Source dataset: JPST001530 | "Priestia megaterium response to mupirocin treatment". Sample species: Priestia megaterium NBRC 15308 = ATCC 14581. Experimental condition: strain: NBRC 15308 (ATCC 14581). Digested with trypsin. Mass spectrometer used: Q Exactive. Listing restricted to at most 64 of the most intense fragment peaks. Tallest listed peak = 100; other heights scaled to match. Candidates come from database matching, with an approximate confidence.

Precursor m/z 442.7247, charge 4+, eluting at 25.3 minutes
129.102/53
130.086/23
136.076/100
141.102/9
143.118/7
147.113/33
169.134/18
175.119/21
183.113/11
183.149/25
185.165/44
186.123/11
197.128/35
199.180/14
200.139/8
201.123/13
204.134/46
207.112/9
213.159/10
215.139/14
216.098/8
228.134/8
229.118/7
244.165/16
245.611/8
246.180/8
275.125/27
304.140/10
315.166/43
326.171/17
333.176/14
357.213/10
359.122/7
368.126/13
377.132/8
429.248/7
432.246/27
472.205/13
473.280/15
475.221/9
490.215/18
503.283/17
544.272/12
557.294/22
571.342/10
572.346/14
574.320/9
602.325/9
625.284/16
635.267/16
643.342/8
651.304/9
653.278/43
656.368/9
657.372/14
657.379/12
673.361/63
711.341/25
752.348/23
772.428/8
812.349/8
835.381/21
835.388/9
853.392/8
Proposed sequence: HHNTYVTNLNAAVEGK, almost certain, 99%
Modified residues: none | Elemental formula: C76H118N24O25 | Mass error: -0.2 ppm | Explained intensity: 55% | Protein: Superoxide dismutase (sodA, A0A0B6ALC7) | Location: 31-46 | Neutral mass: 1766.870 Da | Residues whose order the peaks leave open: N3-T4, N8-N10
Ion assignments:
* 147.113 = y1
* 204.134 = y2
* 333.176 = y3
* 432.246 = y4
* 503.283 = y5
* 574.320 = y6
* 544.272 = y15^3
* 275.125 = b2
* 490.215 = b4
* 245.611 = b4^2
* 653.278 = b5
* 752.348 = b6
* 853.392 = b7
* 129.102 = y1-H2O
* 130.086 = y1-NH3
* 186.123 = y2-H2O
* 315.166 = y3-H2O
* 557.294 = y6-NH3
* 472.205 = b4-H2O
* 635.267 = b5-H2O
* 835.388 = b7-H2O
* 475.221 = b8-H2O^2
* 625.284 = a5
* 183.113 = int VT-H2O
* 200.139 = int NL-CO
* 201.123 = int VT
* 216.098 = int NT
* 228.134 = int NL
* 229.118 = int VE
* 136.076 = imm(Y)